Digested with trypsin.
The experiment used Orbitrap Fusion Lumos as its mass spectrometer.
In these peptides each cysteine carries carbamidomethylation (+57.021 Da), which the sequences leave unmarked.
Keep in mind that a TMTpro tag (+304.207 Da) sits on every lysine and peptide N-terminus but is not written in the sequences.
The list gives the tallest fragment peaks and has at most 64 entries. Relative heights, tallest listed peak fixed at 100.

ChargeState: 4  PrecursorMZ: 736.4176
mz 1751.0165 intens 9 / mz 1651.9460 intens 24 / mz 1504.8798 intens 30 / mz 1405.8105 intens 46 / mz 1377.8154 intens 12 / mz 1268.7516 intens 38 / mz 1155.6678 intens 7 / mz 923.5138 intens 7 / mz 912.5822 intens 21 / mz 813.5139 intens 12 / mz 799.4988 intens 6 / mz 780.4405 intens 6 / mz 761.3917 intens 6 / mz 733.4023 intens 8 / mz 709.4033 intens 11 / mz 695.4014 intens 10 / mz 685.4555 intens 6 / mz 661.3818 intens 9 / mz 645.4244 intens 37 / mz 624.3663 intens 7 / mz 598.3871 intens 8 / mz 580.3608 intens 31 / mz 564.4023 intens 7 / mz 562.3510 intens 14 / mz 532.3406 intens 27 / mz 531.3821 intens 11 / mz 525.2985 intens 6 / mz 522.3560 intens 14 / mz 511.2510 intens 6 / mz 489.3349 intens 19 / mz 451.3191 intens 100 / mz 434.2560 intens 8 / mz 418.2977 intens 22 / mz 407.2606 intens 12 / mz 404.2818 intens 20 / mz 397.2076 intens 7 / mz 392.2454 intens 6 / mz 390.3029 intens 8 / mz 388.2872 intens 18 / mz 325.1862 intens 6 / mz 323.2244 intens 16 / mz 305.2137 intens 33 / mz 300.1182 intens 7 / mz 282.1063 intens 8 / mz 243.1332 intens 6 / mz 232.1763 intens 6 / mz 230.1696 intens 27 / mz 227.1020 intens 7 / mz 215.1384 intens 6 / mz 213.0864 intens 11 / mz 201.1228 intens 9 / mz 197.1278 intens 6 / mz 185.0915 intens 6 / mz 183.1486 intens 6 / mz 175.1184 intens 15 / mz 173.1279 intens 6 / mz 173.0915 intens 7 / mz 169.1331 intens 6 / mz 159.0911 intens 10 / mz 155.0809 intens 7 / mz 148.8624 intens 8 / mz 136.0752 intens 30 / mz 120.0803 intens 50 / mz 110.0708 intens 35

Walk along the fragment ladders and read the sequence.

With m/z 736.4176 and charge 4+, the precursor has a neutral mass of 2941.641 Da.

y ions: C-terminus first, starting mass water plus a proton (19.018):
y1 451.3191: +432.3013 = K(+304.21)
y2 580.3608: +129.0417 = E
y3 709.4033: +129.0425 = E
y4 780.4405: +71.0372 = A
MH+ minus the last y ion: 2162.21 = a gap, left open

b ions: N-terminus first, starting mass one proton (1.007):
b1 404.2818: +403.2745 = V with the terminal +304.21
b2 532.3406: +128.0588 = Q
b3 645.4244: +113.0838 = L/I
b5 799.4988: +154.0744 = perhaps G + P (order unknown)
b6 912.5822: +113.0834 = L/I
b8 1155.6678: +243.0856 = perhaps D + Q, or E + N, or G + W (order unknown)
b9 1268.7516: +113.0838 = L/I
b10 1405.8105: +137.0589 = H
b11 1504.8798: +99.0693 = V
b12 1651.9460: +147.0662 = F
b13 1751.0165: +99.0705 = V

The complement of y 780.4405 lies 412.20 from b 1751.0165: a gap, left open

So far the sequence reads VQL(154.0744 Da)L(243.0856 Da)LHVFV(412.20 Da)AEEK, with masses in place of the unread parts. L = Leu or Ile.

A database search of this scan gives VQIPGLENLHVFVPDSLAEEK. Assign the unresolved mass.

Gap 154.0744 -> PG (154.074)
Gap 243.0856 -> EN (243.086)
Gap 412.20 -> PDSL (412.196)
The peptide's calculated mass is 2941.641 Da.

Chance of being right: 99%
Annotation: 110.0708: imm H; 120.0803: imm F; 155.0809: int. PG; 169.1331: int. VP-CO; 173.1279: int. SL-CO; 185.0915: int. PD-CO; 197.1278: int. VP; 201.1228: int. SL; 213.0864: int. PD; 215.1384: int. LE-CO; 243.1332: int. LE; 282.1063: int. PDS-H2O; 300.1182: int. PDS; 305.2137: whole tag; 397.2076: int. PGLE; 404.2818: b1; 451.3191: y1; 511.2510: int. PGLEN; 532.3406: b2; 562.3510: y2-H2O; 580.3608: y2; 645.4244: b3; 709.4033: y3; 780.4405: y4; 799.4988: b5; 912.5822: b6; 1155.6678: b8; 1268.7516: b9; 1377.8154: a10; 1405.8105: b10; 1504.8798: b11; 1651.9460: b12; 1751.0165: b13